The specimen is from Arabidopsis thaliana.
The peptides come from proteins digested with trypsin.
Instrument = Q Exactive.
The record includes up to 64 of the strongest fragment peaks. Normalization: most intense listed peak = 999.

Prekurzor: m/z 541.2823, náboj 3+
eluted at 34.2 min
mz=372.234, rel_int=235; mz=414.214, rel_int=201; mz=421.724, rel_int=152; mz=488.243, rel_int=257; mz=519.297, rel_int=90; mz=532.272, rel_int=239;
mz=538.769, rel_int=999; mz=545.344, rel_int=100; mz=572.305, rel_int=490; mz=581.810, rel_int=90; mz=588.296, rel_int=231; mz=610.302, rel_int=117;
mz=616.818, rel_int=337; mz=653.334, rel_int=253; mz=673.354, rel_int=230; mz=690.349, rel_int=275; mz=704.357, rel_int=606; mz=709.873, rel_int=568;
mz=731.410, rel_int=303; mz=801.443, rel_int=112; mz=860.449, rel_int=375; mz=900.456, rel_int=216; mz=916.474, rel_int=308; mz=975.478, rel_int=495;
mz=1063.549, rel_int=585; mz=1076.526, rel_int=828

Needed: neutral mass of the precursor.
1620.825 Da, which is the difference m/z − 1.00728 multiplied by 3.

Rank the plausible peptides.
* TLMNVFDKTPNVDK - 0.99

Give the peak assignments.
532.27 y9^2+, 572.31 y5, 581.81 y10^2+, 673.35 y6, 704.36 y12^2+, 801.44 y7, 916.47 y8, 1063.55 y9